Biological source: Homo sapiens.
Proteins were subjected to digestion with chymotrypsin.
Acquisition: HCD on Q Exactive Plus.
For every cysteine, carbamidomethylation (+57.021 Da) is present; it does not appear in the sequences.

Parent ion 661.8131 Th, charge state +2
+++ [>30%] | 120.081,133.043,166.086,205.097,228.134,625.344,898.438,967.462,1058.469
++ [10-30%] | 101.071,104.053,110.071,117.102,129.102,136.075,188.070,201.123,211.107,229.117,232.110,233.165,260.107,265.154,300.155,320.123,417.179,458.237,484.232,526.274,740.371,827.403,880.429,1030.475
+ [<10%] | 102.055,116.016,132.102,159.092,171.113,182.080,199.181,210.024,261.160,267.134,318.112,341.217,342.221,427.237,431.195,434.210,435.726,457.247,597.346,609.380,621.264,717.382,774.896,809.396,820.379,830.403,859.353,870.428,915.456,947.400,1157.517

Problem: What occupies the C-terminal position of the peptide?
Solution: That is phenylalanine (F).

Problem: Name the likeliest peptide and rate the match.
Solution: FLQHVDSACVF
Confidence in the match: firm

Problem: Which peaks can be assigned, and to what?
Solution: {"166.086": "y1+", "265.154": "y2+", "261.160": "b2+", "526.274": "b4+", "625.344": "b5+", "740.371": "b6+", "827.403": "b7+", "898.438": "b8+", "1058.469": "b9+", "809.396": "b7-H2O+", "880.429": "b8-H2O+", "233.165": "a2+", "597.346": "a5+", "1030.475": "a9+", "101.071": "immonium Q", "110.071": "immonium H", "120.081": "immonium F", "133.043": "immonium C(cam)"}

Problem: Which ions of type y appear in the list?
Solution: y1 and y2.

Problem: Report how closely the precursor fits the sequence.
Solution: The calculated m/z comes out at 661.8135, for an error of -0.7 ppm.

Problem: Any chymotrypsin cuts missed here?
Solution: The sequence shows 2: after F1 and L2.

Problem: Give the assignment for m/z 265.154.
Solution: The ion at m/z 265.154 is y2+, corresponding to the last 2 residues (VF), charge 1+.